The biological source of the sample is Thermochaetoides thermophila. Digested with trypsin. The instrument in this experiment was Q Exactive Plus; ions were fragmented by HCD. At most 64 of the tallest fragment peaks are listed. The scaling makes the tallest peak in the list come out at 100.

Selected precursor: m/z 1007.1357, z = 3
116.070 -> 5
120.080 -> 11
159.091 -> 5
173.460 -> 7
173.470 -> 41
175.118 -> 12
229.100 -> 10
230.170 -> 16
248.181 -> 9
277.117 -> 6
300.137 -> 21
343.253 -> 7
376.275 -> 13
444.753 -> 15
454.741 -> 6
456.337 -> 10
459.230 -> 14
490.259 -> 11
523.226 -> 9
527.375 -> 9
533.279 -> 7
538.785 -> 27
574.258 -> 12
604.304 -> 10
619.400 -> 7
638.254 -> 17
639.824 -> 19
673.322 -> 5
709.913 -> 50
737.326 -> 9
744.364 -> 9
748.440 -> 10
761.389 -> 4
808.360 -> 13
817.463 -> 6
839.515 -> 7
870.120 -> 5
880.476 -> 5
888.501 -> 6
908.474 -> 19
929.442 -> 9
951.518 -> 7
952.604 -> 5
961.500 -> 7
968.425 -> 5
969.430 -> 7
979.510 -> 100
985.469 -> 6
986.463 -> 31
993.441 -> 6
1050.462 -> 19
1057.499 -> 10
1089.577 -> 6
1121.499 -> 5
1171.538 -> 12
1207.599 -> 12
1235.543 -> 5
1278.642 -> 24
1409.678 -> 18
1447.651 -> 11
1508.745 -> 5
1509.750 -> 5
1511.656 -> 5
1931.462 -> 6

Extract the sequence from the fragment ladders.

The neutral mass is 3018.385 Da for the 3+ precursor at m/z 1007.1357.

y series, C-terminal end first, starting from the mass of water plus a proton (19.018):
y1 175.118: +156.100 = R
y(n) 523.226: +348.108 = unidentified residues
y(n) 638.254: +115.028 = D
y(n) 737.326: +99.072 = V
y(n) 808.360: +71.034 = A
y(n) 993.441: +185.081 = a gap consistent with A + N, or G + Q
y(n) 1050.462: +57.021 = G
y(n) 1121.499: +71.037 = A
y(n) 1235.543: +114.044 = N
y(n) 1511.656: +276.113 = a gap consistent with E + F
Final y -> MH+: 1507.74 = unidentified residues

Start at 1.007 (a proton) and follow the b series from the N-terminus:
b1 343.253: +342.246 = L/I with the terminal +229.16
b2 456.337: +113.084 = L/I
b3 619.400: +163.063 = Y
b4 748.440: +129.040 = E
b5 908.474: +160.034 = C(+57.02)
b6 979.510: +71.036 = A
b8 1207.599: +228.089 = a gap consistent with M + P, or N + N
b9 1278.642: +71.043 = A
b10 1409.678: +131.036 = M
b11 1508.745: +99.067 = V

Partial sequence: [+229.1629]-LLYEC[+57.0215]A[228.089]AMV[276.113]NAG[185.081]AVD[348.108]R. Any L could be I.

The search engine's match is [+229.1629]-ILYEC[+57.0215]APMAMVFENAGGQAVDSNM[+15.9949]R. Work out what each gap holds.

The gap of 228.089 is PM, calculated 228.093.
The gap of 276.113 is FE, calculated 276.111.
The gap of 185.081 is GQ, calculated 185.080.
The gap of 348.108 is SNM[+15.9949], calculated 348.110.
Total: 3018.391 Da calculated, 3018.385 Da from the precursor.

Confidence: 99%
Annotated peaks: 979.510 b6, 986.463 y10-CH4SO, 1278.642 b9, 300.137 int. APM, 908.474 b5, 1050.462 y10, 1409.678 b10, 638.254 y5, 230.170 whole tag, 459.230 y4-CH4SO, 808.360 y7, 1171.538 y12-CH4SO, 574.258 y5-CH4SO, 175.118 y1, 1207.599 b8, 120.080 Imm-F, 1447.651 y14-CH4SO, 1057.499 y11-CH4SO, 229.100 int. PM, 456.337 b2, 748.440 b4, 929.442 y9-CH4SO, 523.226 y4, 737.326 y6, 744.364 y7-CH4SO, 961.500 b6-H2O, 951.518 a6, 619.400 b3, 343.253 b1, 993.441 y9, 277.117 int. FE, 1121.499 y11, 673.322 y6-CH4SO, 1509.750 b11 M+1, 1235.543 y12, 880.476 a5, 1511.656 y14, 1508.745 b11